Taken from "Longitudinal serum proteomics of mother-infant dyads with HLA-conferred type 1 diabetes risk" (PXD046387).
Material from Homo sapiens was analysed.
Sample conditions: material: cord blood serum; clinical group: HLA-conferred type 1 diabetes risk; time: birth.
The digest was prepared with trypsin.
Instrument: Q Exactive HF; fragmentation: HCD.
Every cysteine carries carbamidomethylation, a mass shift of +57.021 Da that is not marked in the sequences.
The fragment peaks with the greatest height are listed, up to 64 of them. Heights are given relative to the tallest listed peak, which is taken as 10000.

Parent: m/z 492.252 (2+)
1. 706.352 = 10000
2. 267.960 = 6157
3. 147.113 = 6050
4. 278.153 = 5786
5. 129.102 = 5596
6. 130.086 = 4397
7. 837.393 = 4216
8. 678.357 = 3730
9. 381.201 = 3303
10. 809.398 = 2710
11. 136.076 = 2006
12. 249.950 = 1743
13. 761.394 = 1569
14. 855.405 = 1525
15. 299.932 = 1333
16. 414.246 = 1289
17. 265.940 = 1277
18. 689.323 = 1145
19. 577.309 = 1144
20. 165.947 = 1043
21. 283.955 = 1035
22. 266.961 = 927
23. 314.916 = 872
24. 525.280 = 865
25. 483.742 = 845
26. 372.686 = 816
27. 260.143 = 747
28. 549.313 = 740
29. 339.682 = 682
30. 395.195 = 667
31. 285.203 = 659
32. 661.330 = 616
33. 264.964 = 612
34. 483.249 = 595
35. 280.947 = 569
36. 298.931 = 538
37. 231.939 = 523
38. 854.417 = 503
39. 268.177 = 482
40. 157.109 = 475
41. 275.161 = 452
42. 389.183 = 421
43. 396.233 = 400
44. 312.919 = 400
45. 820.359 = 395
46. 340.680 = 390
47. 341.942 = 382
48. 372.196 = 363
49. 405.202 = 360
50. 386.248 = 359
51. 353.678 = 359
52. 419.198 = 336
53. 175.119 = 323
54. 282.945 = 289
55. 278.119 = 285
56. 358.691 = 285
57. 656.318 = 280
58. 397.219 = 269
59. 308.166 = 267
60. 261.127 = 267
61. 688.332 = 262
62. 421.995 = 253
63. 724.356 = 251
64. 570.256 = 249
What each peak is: b5 706.352, y1 147.113, y2 278.153, y1-H2O 129.102, y1-NH3 130.086, b6 837.393, a5 678.357, a6 809.398, Y immonium 136.076, b3 414.246, b5-NH3 689.323, b4 577.309, precursor-NH3 2+ 483.742, y2-H2O 260.143, a4 549.313, b2 285.203, precursor-H2O 2+ 483.249, b2-NH3 268.177, y3-H2O 389.183, b3-H2O 396.233, b6-NH3 820.359, a3 386.248, b5 2+ 353.678, b6 2+ 419.198, b3-NH3 397.219, y2-NH3 261.127, y4 570.256
What it could be: {"RKEYEMK": "very strong"}
Modified residues: none; Molecular formula: C42H70N12O13S; Calculated mass: 982.4906 Da; Backbone bonds with an ion: 5 of 6; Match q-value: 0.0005